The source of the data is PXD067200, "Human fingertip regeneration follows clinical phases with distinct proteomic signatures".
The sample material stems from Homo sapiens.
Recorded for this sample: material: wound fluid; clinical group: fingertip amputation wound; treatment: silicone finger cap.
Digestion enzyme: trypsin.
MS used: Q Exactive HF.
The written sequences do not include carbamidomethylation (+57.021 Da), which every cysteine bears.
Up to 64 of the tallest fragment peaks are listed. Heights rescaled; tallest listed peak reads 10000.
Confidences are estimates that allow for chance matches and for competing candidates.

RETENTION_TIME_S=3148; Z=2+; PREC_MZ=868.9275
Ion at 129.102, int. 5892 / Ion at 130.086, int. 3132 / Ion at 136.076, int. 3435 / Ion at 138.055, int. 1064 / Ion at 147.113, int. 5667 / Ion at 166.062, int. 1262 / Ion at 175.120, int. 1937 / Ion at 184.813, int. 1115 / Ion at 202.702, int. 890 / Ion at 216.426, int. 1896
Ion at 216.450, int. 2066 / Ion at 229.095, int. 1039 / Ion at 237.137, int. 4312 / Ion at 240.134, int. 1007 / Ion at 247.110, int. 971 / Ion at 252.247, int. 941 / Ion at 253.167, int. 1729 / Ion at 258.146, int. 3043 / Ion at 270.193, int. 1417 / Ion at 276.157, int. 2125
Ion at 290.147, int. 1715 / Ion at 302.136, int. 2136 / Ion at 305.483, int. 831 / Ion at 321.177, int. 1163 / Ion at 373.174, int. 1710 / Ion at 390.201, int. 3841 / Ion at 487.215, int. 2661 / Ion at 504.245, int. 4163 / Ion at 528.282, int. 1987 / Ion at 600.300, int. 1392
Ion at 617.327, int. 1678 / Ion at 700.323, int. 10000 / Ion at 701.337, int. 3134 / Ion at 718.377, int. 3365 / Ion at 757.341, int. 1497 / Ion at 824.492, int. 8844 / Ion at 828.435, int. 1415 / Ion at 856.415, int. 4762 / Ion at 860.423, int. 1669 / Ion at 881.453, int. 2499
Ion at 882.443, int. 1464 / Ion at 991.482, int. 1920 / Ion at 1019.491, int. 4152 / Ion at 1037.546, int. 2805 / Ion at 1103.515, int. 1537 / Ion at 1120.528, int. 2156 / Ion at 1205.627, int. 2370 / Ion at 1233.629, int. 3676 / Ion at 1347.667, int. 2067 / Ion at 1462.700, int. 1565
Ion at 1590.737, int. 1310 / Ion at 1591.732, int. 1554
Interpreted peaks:
147.11  y_1
276.16  y_2
390.20  y_3
504.25  y_4
617.33  y_5
718.38  y_6
881.45  y_7
1037.55  y_9
270.19  b_2
528.28  b_4
700.32  b_6
757.34  b_7
856.42  b_8
1019.49  b_9
1120.53  b_10
1233.63  b_11
1347.67  b_12
1590.74  b_14
129.10  y_1-H2O
130.09  y_1-NH3
258.15  y_2-H2O
373.17  y_3-NH3
487.22  y_4-NH3
600.30  y_5-NH3
701.34  y_6-NH3
253.17  b_2-NH3
1103.52  b_10-NH3
1205.63  a_11
860.42  prec-NH3++
229.10  int. NN
136.08  Y immonium
1591.73  b_14 M+1
Sequences that fit:
1. LRT[+27.9949]EGDGVYTLNNEK [85%]
Explained intensity: 71% | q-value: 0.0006 | From protein: Haptoglobin (HP, P00738) | Location: 117-131 | Observed mass: 1735.840 Da | Residues whose order the peaks leave open: L1-R2, T3-E4, G5-D6